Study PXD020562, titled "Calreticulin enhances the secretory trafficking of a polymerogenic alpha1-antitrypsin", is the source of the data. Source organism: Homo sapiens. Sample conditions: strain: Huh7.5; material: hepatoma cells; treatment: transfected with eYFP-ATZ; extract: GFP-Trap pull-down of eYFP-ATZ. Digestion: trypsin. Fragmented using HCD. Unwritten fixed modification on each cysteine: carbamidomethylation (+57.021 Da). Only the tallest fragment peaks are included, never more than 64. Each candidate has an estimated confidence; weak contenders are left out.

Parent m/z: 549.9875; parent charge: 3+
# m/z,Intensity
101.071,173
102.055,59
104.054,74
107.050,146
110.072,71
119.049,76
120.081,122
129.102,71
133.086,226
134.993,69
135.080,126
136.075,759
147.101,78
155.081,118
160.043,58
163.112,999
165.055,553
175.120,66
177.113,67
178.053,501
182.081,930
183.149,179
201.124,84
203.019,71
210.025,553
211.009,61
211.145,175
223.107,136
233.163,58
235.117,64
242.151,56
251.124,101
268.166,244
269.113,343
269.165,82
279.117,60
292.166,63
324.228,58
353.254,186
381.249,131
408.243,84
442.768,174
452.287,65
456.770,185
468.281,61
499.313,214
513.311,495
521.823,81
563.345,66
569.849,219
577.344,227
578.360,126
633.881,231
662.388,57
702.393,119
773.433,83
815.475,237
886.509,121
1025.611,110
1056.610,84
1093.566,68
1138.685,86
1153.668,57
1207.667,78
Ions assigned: 182.081 [y(1)] | 269.113 [y(2)] | 211.145 [b(2)] | 268.166 [b(3)] | 381.249 [b(4)] | 815.475 [b(8)] | 408.243 [b(8) 2+] | 456.770 [b(9) 2+] | 1025.611 [b(10)] | 513.311 [b(10) 2+] | 1138.685 [b(11)] | 569.849 [b(11) 2+] | 633.881 [b(12) 2+] | 183.149 [a(2)] | 353.254 [a(4)] | 324.228 [internal PLL] | 452.287 [internal PLLQ] | 468.281 [internal PGLLS] | 101.071 [Q immonium] | 110.072 [H immonium] | 136.075 [Y immonium]
Possible sequences:
  IPGLLSPHPLLQLSY (0.99)
Modified residues: none
Monoisotopic mass: 1646.9396 Da
Precursor error: +0.7 ppm
Share of listed intensity explained: 44%
Bonds covered: 10 of 14
Source protein: Fatty acid synthase (FASN, P49327)
Residues: 1256-1270
Observed mass: 1646.941 Da
Residues whose order the peaks leave open: I1-P2, L5-H8